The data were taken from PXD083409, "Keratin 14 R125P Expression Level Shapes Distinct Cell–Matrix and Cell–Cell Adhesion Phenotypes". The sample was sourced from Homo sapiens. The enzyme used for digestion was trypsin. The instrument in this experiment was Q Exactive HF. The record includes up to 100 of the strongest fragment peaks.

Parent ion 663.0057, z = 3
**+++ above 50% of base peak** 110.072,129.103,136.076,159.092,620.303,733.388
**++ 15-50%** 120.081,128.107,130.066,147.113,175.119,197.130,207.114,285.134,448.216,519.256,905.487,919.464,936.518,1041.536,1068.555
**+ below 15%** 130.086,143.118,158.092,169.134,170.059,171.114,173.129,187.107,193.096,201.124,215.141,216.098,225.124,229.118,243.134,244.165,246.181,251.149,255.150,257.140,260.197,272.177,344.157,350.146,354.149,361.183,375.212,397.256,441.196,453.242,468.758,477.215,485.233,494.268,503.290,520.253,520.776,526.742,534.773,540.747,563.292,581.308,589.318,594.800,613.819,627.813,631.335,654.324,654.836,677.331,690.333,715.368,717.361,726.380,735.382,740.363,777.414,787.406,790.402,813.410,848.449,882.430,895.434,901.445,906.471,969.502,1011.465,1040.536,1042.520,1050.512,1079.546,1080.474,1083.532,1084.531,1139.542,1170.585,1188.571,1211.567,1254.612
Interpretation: KDLHSPVAGYWLTASGER [0.99]
Formula: C89H135N25O27
Calculated monoisotopic mass: 1985.9959 Da
Precursor error: -0.3 ppm
Bonds covered: 12 of 17
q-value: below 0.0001
Observed mass: 1985.995 Da
Residues the ladder does not order: K1-H4, P6-V7, G16-E17
Labelled peaks:
y1 175.119
y3 361.183
y4 448.216
y5 519.256
y6 620.303
y7 733.388
y8 919.464
y10 1139.542
b4 494.268
b5 581.308
b7 777.414
b8 848.449
b9 905.487
b9^2+ 453.242
b10 1068.555
b10^2+ 534.773
b11 1254.612
b11^2+ 627.813
y1-NH3 158.092
y3-NH3 344.157
y4-NH3^2+ 216.098
y7-H2O 715.368
y8-H2O 901.445
b5-H2O 563.292
b13-NH3^2+ 726.380
int(VA-CO) 143.118
int(PV-CO) 169.134
int(VA) 171.114
int(PV) 197.130
int(DL-CO) 201.124
int(LT) 215.141
int(DL) 229.118
int(LH) 251.149
int(GYWL) 520.253
imm H 110.072
imm Y 136.076
imm W 159.092